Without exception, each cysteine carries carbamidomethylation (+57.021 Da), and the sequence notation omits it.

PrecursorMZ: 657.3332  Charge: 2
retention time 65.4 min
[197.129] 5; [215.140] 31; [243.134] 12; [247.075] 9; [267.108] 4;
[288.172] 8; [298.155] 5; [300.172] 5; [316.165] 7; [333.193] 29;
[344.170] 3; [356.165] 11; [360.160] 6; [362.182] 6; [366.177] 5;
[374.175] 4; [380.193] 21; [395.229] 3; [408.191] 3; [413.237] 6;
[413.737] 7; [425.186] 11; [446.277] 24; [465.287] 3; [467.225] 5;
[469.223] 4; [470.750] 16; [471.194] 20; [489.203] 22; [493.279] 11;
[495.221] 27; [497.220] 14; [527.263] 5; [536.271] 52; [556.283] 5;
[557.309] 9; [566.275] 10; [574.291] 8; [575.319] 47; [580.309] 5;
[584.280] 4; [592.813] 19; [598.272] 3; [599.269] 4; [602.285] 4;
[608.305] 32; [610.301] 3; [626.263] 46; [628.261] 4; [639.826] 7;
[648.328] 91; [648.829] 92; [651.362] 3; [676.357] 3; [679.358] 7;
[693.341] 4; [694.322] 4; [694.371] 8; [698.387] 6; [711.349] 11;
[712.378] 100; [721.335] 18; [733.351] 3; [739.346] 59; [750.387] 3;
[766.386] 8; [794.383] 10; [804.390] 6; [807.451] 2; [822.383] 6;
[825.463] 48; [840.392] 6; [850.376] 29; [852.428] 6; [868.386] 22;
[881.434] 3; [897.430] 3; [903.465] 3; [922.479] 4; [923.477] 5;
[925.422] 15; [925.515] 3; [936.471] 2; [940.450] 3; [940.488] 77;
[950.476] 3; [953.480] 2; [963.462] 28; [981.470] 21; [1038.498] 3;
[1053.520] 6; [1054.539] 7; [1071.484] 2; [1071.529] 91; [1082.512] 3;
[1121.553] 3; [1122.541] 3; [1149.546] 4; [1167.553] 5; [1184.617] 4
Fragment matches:
712.378,y5
648.829,precursor-H2O++ iso1
648.328,precursor-H2O++
1071.529,y8
940.488,y7
739.346,b6
536.271,y8++
825.463,y6
575.319,y4
215.140,a2
333.193,y2
850.376,b7-H2O
963.462,b8-H2O
495.221,N[Deamidated]IHE internal
446.277,y3
868.386,b7
489.203,b4
380.193,IHE internal
981.470,b8
471.194,b4-H2O
592.813,y9++
721.335,b6-H2O
470.750,y7++
497.220,MN[Deamidated]IH internal
243.134,b2
356.165,b3-H2O
711.349,a6
493.279,IHEL internal
566.275,HELW internal
247.075,MN[Deamidated] internal
557.309,y4-H2O
694.371,y5-H2O
574.291,a5
316.165,y2-NH3
362.182,IHE-H2O internal
413.237,y6++
1053.520,y8-H2O
360.160,IMN[Deamidated] internal
840.392,a7
366.177,N[Deamidated]IH internal
527.263,y8-H2O++
300.172,LW internal
1167.553,b9
1184.617,y9
584.280,b9++
1149.546,b9-H2O
602.285,b5
267.108,HE internal
922.479,y7-H2O
374.175,b3
953.480,a8
807.451,y6-H2O
Top candidate: EIMN[Deamidated]IHELWK
Reliability: 99%
PTMs: deamidation on N4
Elemental formula: C60H92N14O17S
Calculated monoisotopic mass: 1312.6486 Da
Share of listed intensity explained: 80%
Bond coverage: 9 of 9
Protein match: BTB domain-containing protein (BJG266_LOCUS9302, A0A815DCH5)
Observed mass: 1312.652 Da

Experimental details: Species: Adineta vaga. The sample: material: whole animal soluble protein extract. The proteins underwent trypsin digestion. The instrument was timsTOF Pro.